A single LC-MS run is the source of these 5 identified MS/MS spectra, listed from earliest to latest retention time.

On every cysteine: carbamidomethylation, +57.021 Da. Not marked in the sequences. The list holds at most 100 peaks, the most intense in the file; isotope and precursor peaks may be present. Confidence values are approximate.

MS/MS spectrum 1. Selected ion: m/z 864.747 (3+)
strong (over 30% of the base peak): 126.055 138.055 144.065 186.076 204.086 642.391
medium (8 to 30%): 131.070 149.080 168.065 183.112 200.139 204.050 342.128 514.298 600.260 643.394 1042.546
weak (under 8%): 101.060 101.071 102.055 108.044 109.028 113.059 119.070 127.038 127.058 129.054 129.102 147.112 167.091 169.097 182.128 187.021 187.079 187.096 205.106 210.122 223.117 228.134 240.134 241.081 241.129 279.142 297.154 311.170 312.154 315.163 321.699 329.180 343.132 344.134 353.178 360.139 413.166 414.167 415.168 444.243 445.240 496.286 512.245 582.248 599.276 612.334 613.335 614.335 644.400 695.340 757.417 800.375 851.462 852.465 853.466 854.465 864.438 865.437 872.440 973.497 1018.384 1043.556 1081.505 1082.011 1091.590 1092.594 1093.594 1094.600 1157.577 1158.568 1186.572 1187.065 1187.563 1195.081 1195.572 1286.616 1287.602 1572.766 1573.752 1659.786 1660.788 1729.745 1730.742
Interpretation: QVTSNSLSGTQEDGLDDPRLEK with O-linked sugar of composition HexNAc1 (+203.079 Da); the site is not settled [90%]
Matched peaks:
mz,ion
642.391,y5
186.076,ox HexNAc-H2O
204.086,ox HexNAc
144.065,ox HexNAc fragment
138.055,ox HexNAc fragment
643.394,y5 13C
200.139,a2
1042.546,y9
168.065,ox HexNAc-2H2O
600.260,b6-NH3
228.134,b2
1659.786,y15
312.154,b3-NH3
757.417,y6
1157.577,y10
1043.556,y9 13C
1572.766,y14
1286.616,y11
311.170,b3-H2O
1660.788,y15 13C
1195.081,Y0(2+)
496.286,internal PRLE
872.440,y7
644.400,y5 13C2
1730.742,b17-NH3
329.180,b3
187.079,ox HexNAc-H2O 13C
210.122,b2-H2O
297.154,internal NSL-H2O
1082.011,y20(2+) 13C
101.071,a1
147.112,y1
129.102,y1-H2O
599.276,b6-H2O
1729.745,b17-H2O
315.163,internal NSL
800.375,b8-NH3
321.699,y5(2+)
1081.505,y20(2+)
102.055,imm. E
512.245,b5-H2O

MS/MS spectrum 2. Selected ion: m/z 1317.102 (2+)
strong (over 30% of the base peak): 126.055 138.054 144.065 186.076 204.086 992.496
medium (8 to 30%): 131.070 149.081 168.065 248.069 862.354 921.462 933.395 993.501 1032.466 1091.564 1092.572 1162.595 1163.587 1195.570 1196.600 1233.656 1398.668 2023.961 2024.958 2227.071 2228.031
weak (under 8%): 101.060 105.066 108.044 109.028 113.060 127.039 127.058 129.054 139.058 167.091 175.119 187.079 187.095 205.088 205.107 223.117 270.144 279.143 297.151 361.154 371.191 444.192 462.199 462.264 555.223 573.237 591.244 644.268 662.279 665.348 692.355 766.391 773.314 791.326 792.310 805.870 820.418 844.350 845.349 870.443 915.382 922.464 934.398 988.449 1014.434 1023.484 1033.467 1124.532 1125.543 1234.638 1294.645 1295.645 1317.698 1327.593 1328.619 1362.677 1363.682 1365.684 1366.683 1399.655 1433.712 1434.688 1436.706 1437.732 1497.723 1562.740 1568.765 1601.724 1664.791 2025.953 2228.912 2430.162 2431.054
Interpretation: SCLTEAEAAVATQETSTVR plus O-linked sugar of composition HexNAc3 (+609.238 Da), site not determined [90%]
Matched peaks:
mz,ion
204.086,ox HexNAc
186.076,ox HexNAc-H2O
144.065,ox HexNAc fragment
138.054,ox HexNAc fragment
992.496,y9
2024.958,Y0 13C
168.065,ox HexNAc-2H2O
2023.961,Y0
1091.564,y10
933.395,b9
1162.595,y11
1233.656,y12
921.462,y8
993.501,y9 13C
2227.071,Y1
248.069,b2
862.354,b8
1032.466,b10
1092.572,y10 13C
1433.712,y14
175.119,y1
361.154,b3
644.268,b6-H2O
915.382,b9-H2O
1362.677,y13
2025.953,Y0 13C2
820.418,y7
791.326,b7
573.237,b5-H2O
187.079,ox HexNAc-H2O 13C
773.314,b7-H2O
662.279,b6
591.244,b5
462.199,b4
934.398,b9 13C
1033.467,b10 13C
692.355,y6
444.192,b4-H2O
844.350,b8-H2O
1363.682,y13 13C
462.264,y4
205.088,ox HexNAc 13C
922.464,y8 13C
139.058,ox HexNAc fragment 13C
845.349,b8-H2O 13C
1562.740,y15
371.191,internal EAAV

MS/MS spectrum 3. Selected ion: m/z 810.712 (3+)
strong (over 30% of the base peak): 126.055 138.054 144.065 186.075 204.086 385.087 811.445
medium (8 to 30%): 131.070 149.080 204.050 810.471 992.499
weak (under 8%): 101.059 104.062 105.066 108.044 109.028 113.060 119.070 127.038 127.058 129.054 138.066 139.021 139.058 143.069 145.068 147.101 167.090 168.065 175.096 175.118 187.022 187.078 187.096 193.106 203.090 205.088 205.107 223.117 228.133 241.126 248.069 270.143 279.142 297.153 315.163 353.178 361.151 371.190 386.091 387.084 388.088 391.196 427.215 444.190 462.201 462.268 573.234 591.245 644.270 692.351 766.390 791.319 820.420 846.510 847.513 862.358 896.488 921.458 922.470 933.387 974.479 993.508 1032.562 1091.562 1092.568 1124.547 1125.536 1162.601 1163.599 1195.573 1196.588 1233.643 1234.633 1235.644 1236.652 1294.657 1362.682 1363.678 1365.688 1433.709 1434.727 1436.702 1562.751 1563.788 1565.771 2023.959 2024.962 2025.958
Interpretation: SCLTEAEAAVATQETSTVR, carrying O-linked sugar of composition HexNAc2 (+406.159 Da) at an undetermined site [90%]
Matched peaks:
mz,ion
204.086,ox HexNAc
186.075,ox HexNAc-H2O
144.065,ox HexNAc fragment
138.054,ox HexNAc fragment
992.499,y9
168.065,ox HexNAc-2H2O
1233.643,y12
248.069,b2
2023.959,Y0
1162.601,y11
1091.562,y10
2024.962,Y0 13C
175.118,y1
1163.599,y11 13C
921.458,y8
1433.709,y14
993.508,y9 13C
2025.958,Y0 13C2
1362.682,y13
933.387,b9
573.234,b5-H2O
361.151,b3
1092.568,y10 13C
187.078,ox HexNAc-H2O 13C
862.358,b8
371.190,internal EAAV
205.088,ox HexNAc 13C
444.190,b4-H2O
644.270,b6-H2O
462.201,b4
1363.678,y13 13C
139.058,ox HexNAc fragment 13C
1562.751,y15
820.420,y7
791.319,b7
692.351,y6
145.068,ox HexNAc fragment 13C
462.268,y4
974.479,y9-H2O
591.245,b5

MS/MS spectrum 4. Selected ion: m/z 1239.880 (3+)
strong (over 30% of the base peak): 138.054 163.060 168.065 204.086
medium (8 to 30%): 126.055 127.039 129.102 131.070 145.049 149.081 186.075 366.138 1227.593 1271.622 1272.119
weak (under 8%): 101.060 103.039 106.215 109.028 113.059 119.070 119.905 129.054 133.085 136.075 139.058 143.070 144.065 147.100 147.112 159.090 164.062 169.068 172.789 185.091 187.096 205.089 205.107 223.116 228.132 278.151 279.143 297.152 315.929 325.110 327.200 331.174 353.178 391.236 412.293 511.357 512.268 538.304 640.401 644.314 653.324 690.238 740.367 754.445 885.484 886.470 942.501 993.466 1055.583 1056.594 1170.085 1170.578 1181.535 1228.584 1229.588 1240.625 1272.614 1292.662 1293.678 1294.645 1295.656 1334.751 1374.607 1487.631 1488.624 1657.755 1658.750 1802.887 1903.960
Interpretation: IKGIVENMGINANN[Glycan:HexNAc2Hex6]MSDFIMK [90%]
PTMs: an N-glycan of composition HexNAc2Hex6 on N14
Bond coverage: 13 of 20
Protein match: UDP-glucose:glycoprotein glucosyltransferase 2 (UGGT2, Q9NYU1)
Stretches of unproven order: I1-I4, N11-M15
Matched peaks:
mz,ion
204.086,ox HexNAc
138.054,ox HexNAc fragment
168.065,ox HexNAc-2H2O
186.075,ox HexNAc-H2O
366.138,ox HexHexNAc
1272.119,Y1(2+) 13C
129.102,y1-H2O
1271.622,Y1(2+)
1272.614,Y1(2+) 13C2
205.089,ox HexNAc 13C
1170.578,Y0(2+) 13C
144.065,ox HexNAc fragment
538.304,y4
278.151,y2
1055.583,b10
885.484,b8
754.445,b7
1170.085,Y0(2+)
139.058,ox HexNAc fragment 13C
640.401,b6
740.367,y6
391.236,y3
147.112,y1
1056.594,b10 13C
511.357,b5
169.068,ox HexNAc-2H2O 13C
412.293,b4
228.132,internal IN
942.501,b9
653.324,y5

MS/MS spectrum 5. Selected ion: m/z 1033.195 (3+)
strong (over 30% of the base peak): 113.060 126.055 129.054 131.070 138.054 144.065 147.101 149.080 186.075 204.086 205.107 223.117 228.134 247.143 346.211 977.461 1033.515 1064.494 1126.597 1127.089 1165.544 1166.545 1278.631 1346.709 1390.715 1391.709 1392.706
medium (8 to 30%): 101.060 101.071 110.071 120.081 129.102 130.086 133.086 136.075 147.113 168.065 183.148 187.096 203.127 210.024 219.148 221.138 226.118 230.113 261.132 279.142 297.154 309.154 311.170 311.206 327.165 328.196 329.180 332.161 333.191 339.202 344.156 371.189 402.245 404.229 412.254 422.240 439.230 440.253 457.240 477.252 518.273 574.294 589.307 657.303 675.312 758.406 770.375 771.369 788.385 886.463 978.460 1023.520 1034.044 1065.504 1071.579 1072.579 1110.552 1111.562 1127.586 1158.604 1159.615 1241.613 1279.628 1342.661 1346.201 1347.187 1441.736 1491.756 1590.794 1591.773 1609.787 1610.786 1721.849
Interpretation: LPGATPGLTTVEIVTMSHQALGDVAGR, carrying O-linked sugar of composition HexNAc2 (+406.159 Da) at an undetermined site [90%]
Matched peaks:
mz,ion
186.075,ox HexNAc-H2O
204.086,ox HexNAc
138.054,ox HexNAc fragment
144.065,ox HexNAc fragment
228.134,internal VAG
1127.089,y22(2+) 13C
1346.709,Y0(2+) 13C
1126.597,y22(2+)
230.113,internal GAT
440.253,b5
168.065,ox HexNAc-2H2O
1441.736,y14
402.245,y4
758.406,y8
226.118,internal PGA
1241.613,y12
422.240,b5-H2O
1346.201,Y0(2+)
339.202,b4
279.142,y6-NH3(2+)
1342.661,y13
1110.552,y11
886.463,y9
327.165,internal PGAT
574.294,y6
332.161,internal VTM
101.071,imm. Q
110.071,imm. H
1127.586,y22(2+) 13C2
1023.520,y10
183.148,a2
1111.562,y11 13C
311.206,a4
412.254,a5

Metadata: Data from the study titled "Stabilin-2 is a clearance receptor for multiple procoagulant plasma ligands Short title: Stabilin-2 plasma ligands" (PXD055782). Organism(s): Homo sapiens. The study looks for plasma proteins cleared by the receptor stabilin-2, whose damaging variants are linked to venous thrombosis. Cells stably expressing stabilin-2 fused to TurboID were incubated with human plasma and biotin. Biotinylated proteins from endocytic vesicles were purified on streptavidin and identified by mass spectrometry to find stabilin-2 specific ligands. Conditions of this sample: material: cultured cells incubated with human plasma; treatment: human plasma and biotin (TurboID proximity labeling); extract: streptavidin pull-down of biotinylated proteins. Digestion enzyme: trypsin. MS2 spectra: HCD, acquired on Q Exactive.